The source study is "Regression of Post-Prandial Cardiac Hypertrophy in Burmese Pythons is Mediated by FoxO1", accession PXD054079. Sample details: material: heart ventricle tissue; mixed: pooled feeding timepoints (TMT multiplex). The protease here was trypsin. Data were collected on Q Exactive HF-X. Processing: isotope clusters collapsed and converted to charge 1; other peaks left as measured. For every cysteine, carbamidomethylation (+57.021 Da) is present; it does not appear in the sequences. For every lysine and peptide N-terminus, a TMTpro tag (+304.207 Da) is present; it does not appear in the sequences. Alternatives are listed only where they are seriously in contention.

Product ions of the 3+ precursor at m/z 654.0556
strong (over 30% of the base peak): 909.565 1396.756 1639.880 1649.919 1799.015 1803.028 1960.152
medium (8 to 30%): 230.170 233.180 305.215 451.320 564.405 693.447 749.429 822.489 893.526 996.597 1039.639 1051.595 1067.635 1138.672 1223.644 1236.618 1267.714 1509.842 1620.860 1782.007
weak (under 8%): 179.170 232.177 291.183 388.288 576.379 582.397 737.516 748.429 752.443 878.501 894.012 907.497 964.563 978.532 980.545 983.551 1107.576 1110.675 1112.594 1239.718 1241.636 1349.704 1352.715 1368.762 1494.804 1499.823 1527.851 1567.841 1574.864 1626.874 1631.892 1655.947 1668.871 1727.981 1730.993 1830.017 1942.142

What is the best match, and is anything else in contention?
KGDSAAEELK [99%]

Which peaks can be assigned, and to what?
parent (1960.152) | b3 (909.565) | b8 (1396.756) | y1 (451.320) | b7 (1267.714) | y2 (564.405) | y7 (1051.595) | b5 (1067.635) | y5 (893.526) | y3 (693.447) | b6 (1138.672) | y4 (822.489) | b9 (1509.842) | tag ion (305.215) | y9 (1223.644) | a5 (1039.639) | b4 (996.597) | b1 (737.516) | a8 (1368.762) | a6 (1110.675) | a7 (1239.718) | y6 (964.563)

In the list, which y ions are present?
y1, y2, y3, y4, y5, y6, y7 and y9.

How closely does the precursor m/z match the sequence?
The computed m/z is 654.0559; the error is therefore -0.4 ppm.

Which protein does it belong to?
60S ribosomal protein L13 (RPL13, A0A9F2R1H1), residues 136 to 145.